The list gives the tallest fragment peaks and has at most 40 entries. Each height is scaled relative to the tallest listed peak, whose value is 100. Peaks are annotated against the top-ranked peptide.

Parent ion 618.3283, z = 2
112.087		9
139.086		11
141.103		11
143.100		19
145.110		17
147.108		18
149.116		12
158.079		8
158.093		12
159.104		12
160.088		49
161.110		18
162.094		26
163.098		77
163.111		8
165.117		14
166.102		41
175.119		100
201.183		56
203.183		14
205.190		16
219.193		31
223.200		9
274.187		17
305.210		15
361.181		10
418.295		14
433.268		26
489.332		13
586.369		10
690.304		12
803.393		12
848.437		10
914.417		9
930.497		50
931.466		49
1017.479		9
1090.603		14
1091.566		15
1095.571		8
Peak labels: 112.087 is Imm-R-NH3, 158.093 is y1-NH3, 175.119 is y1, 305.210 is whole tag, 361.181 is y3, 433.268 is b1, 690.304 is y6, 803.393 is y7
Proposed peptide: [iTRAQ8plex]-QIAEEADR (prob. 95%)
Chemical formula: C44[13C]7H86N15[15N]O19; Calculated mass: 1234.6460 Da; Precursor error: -3.2 ppm; Share of listed intensity explained: 22%; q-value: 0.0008; Observed mass: 1234.642 Da; Stretches of unproven order: A3-E5, A6-D7

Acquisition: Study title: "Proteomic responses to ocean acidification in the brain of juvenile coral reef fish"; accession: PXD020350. Sample from Acanthochromis polyacanthus. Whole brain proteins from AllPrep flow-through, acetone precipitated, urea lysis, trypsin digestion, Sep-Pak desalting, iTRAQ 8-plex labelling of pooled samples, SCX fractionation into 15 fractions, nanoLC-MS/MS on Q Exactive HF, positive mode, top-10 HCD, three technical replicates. Sample details: material: whole brain; time: juvenile, 5 weeks old; extract: protein, tryptic peptides, SCX fractionated; mixed channels: control and elevated CO2 (short-term, long-term, inter-generational) for sensitive and tolerant parental phenotypes. The digest was prepared with trypsin. Instrument = Q Exactive HF.